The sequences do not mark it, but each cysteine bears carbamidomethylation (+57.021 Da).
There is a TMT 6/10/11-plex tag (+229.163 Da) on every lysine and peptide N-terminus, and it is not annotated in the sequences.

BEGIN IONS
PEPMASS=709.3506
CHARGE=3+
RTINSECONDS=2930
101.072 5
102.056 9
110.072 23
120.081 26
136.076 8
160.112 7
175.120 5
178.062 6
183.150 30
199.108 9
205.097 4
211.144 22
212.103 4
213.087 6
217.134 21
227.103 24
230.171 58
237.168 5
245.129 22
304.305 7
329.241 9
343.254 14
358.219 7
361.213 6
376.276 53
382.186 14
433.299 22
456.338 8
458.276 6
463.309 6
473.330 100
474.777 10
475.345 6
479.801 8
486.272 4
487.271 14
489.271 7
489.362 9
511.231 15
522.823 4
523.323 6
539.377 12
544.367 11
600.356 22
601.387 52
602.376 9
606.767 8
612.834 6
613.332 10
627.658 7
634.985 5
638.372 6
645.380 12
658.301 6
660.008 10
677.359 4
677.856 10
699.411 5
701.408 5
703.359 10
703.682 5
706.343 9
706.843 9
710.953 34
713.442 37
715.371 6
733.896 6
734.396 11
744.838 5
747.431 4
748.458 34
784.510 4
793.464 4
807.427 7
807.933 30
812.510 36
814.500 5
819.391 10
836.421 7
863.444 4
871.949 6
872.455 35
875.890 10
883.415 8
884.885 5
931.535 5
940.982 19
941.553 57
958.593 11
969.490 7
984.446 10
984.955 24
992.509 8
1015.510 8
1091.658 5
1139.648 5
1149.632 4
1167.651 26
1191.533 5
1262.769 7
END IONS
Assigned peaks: nothing assigned
Best hit: none found
Measured neutral mass: 2125.030 Da

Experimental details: Sample from Rattus norvegicus. The sample: material: adenohypophysis; multiplexed conditions: negative control and GnRH (gonadorelin) treated. Proteolytic enzyme: trypsin. The measurements used Q Exactive HF as the mass spectrometer and HCD for fragmentation.